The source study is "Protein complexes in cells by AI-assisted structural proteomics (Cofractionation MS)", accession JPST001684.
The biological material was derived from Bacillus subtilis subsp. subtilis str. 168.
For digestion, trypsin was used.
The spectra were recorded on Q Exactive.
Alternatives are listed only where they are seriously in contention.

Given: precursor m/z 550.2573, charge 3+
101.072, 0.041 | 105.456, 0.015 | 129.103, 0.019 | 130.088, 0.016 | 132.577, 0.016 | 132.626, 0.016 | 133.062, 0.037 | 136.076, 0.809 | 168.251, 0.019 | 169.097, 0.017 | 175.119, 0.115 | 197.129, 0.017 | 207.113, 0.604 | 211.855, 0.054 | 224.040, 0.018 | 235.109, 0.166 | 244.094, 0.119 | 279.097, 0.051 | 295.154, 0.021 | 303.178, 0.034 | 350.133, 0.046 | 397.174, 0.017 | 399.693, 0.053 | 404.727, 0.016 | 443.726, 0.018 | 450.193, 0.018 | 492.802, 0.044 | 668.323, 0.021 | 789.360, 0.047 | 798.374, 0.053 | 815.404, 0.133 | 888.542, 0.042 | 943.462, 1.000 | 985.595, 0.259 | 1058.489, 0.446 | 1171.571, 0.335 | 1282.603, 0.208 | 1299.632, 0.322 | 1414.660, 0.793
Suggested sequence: AYDQIDGAPEERER (confidence 99%)
PTMs: none; Calculated mass: 1647.7489 Da; Error: +0.7 ppm; Intensity explained: 89%; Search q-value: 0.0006; Protein match: Elongation factor Tu (tuf, P33166); Position in protein: 47-60; Protein's organism: Bacillus subtilis; Cleavage: one end was not made by the enzyme
Peak identities:
y8	943.462
immonium Y	136.076
y12	1414.660
a2	207.113
y9	1058.489
y10	1171.571
y11	1299.632
y11-NH3	1282.603
b2	235.109
y6	815.404
DQ internal	244.094
y1	175.119
y6-NH3	798.374
y6-NH3^2	399.693
YD internal	279.097
y13^2	789.360
b3	350.133
immonium Q	101.072
y4^2	295.154
y7^2	443.726
AP internal	169.097